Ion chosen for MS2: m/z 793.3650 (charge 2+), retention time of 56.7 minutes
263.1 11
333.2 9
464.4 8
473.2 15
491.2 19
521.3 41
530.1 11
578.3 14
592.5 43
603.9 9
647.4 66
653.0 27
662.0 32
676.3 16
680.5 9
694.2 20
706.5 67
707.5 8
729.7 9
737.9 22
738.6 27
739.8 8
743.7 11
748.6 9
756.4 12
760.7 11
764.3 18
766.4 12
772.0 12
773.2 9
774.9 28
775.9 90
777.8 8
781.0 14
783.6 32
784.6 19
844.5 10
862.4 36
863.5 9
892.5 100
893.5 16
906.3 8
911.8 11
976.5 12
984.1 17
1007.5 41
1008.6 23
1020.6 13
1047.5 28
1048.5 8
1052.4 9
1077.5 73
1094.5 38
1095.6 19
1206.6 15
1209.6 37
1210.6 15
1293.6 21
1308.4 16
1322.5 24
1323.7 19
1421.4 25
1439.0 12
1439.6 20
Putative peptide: EYSEGQWNAGGFIK - 99%
PTMs: none
Molecular formula: C72H100N18O23
Theoretical neutral mass: 1584.7209 Da
Mass error: -3.4 ppm
Cleavages seen: 10 of 13
Order not shown by the fragments: E1-Y2, G11-I13
Fragment annotation:
464.4	y4
491.2	b4-18
521.3	y5
592.5	y6
603.9	y11^2
647.4	y12^2
676.3	b6-18
694.2	b6
706.5	y7
707.5	y7+i
862.4	b7-18
863.5	b7-18+i
892.5	y8
893.5	y8+i
976.5	b8-18
1020.6	y9
1047.5	b9-18
1048.5	b9-18+i
1077.5	y10
1206.6	y11
1293.6	y12
1439.6	b13

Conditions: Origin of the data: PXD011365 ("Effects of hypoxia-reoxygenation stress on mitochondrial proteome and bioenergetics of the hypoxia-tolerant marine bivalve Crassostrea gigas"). organism=Magallana gigas. Sample details: material: gill mitochondria. Cleaved with trypsin. Fragmentation technique: CID. The fragment scans are low resolution (about ±0.5 m/z).